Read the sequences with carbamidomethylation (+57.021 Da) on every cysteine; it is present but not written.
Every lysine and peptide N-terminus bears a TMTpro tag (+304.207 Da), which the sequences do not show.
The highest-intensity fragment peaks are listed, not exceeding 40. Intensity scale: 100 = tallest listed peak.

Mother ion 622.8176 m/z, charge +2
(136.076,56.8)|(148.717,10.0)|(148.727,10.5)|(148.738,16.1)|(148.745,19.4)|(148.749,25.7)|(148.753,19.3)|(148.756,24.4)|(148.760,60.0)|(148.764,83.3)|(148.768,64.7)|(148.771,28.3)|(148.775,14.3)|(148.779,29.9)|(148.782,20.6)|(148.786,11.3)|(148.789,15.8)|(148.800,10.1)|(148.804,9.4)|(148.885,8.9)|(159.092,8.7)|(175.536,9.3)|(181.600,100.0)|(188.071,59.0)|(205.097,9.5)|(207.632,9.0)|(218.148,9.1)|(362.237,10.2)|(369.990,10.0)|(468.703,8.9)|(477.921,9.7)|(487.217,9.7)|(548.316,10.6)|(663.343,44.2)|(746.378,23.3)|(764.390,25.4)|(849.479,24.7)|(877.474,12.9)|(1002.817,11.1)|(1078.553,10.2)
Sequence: GWDTLYW [0.99]
Modified residues: only the fixed ones; Molecular formula: C55[13C]7H82N10[15N]2O15; Mass error: +0.7 ppm; Share of listed intensity explained: 24%; Backbone bonds with an ion: 6 of 6; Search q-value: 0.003; From protein: Prolow-density lipoprotein receptor-related protein 1 (Lrp1, Q91ZX7); Position in protein: 2294-2300; Taxon: Mus musculus; Measured neutral mass: 1243.621 Da
Identified fragments:
- y_1, 205.097
- b_1, 362.237
- b_2, 548.316
- b_3, 663.343
- b_4, 764.390
- b_5, 877.474
- b_4-18, 746.378
- a_5, 849.479
- imm(Y), 136.076
- imm(W), 159.092

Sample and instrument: Sample organism: Mus musculus. The study develops a luminescence-based high-throughput assay for GLUT4 translocation and identifies a small-molecule insulin sensitizer that acts through Unc119 proteins, independently of PPAR. Proteomics samples were TMTpro 16-plex labelled, pooled and fractionated, so each run holds a mix of conditions. Reduction, alkylation, SP3 cleanup, trypsin/Lys-C digestion, TMTpro-16plex labelling, pooling, basic pH reverse-phase fractionation (24 fractions, 12 analysed), stage-tip desalting, LC-MS/MS on Orbitrap Eclipse. Sample conditions: multiplex: pooled TMTpro-16plex channels of mixed experimental conditions. Proteins were cut into peptides with trypsin. Instrument: Orbitrap Eclipse, HCD.